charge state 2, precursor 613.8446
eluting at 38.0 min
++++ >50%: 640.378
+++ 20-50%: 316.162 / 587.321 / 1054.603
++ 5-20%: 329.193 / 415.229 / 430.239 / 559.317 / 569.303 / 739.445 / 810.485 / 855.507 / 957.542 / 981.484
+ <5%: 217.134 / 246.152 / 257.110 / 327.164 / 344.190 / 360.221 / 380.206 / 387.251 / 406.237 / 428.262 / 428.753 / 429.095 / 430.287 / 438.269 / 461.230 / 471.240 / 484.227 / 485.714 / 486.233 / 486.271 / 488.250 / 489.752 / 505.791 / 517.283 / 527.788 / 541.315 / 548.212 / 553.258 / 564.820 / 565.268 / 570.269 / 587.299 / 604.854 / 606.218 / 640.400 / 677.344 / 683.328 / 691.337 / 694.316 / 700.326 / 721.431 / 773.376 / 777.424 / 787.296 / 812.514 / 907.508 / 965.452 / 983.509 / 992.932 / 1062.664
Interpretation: ATPFAVPITPGR, almost certain, 99%
Mods: none
Elemental formula: C57H91N15O15
Theoretical neutral mass: 1225.6819 Da
Bond coverage: 7 of 11
From protein: 3-methylmercaptopropionyl-CoA ligase (CCNA_00970, A0A0H3C895)
Species: Caulobacter vibrioides
Specificity: one end was not made by the enzyme
Peak annotations:
640.378: y6
1054.603: y10
587.321: b6
810.485: y8
739.445: y7
569.303: b6-H2O
430.239: y4
957.542: y9
329.193: y3
488.250: b5
721.431: y7-H2O

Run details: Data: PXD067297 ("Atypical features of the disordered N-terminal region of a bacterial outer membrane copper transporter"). Sampled organism(s): Caulobacter vibrioides NA1000. Sample conditions: strain: NA1000; medium: PYE. Proteins were digested with trypsin. Instrument for these spectra: timsTOF Pro.